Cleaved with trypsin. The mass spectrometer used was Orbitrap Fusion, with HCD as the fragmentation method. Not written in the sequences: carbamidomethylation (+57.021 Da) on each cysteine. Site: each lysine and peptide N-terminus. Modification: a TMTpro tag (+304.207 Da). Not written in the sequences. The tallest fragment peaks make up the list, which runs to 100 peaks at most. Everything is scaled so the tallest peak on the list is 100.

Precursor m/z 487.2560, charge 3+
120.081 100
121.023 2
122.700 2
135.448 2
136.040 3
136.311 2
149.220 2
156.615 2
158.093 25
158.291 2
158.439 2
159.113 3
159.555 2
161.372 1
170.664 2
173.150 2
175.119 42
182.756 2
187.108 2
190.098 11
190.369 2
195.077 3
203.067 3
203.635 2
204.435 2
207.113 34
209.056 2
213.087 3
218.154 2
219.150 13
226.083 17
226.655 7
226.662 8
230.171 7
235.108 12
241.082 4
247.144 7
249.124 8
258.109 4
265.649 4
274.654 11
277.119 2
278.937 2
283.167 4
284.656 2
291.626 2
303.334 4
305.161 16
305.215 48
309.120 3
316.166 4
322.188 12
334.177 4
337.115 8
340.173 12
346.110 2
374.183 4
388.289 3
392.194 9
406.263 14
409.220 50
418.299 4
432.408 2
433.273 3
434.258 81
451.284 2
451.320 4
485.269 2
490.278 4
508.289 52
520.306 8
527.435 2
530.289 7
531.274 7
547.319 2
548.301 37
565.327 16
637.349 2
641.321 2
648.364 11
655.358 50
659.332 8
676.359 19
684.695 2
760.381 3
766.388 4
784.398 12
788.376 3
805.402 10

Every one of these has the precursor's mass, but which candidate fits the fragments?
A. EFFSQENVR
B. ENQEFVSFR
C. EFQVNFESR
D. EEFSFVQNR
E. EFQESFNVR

Best fit: B
Per candidate, the matched b and y ions number 2 for A, 10 for B, 2 for C, 2 for D and 2 for E.

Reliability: 99%
Peak identities: {"immonium F": 120.081, "b1": 434.258, "y4": 508.289, "y3": 409.220, "y5": 655.358, "tag ion": 305.215, "y1": 175.119, "b2": 548.301, "internal SF-CO": 207.113, "y1-NH3": 158.093, "b3": 676.359, "y2-NH3": 305.161, "a1": 406.263, "internal FV-CO": 219.150, "internal SF": 235.108, "y6": 784.398, "y2": 322.188, "a3": 648.364, "b4": 805.402, "y3-NH3": 392.194, "internal EF-CO": 249.124, "a2": 520.306, "b3-NH3": 659.332, "internal FV": 247.144, "b2-NH3": 531.274, "b2-H2O": 530.289, "internal QE": 258.109, "internal FVS": 334.177, "y6-H2O": 766.388, "internal FVS-H2O": 316.166, "y4-H2O": 490.278, "b4-NH3": 788.376, "internal VS-CO": 159.113, "internal EF": 277.119, "internal VS": 187.108, "y5-H2O": 637.349}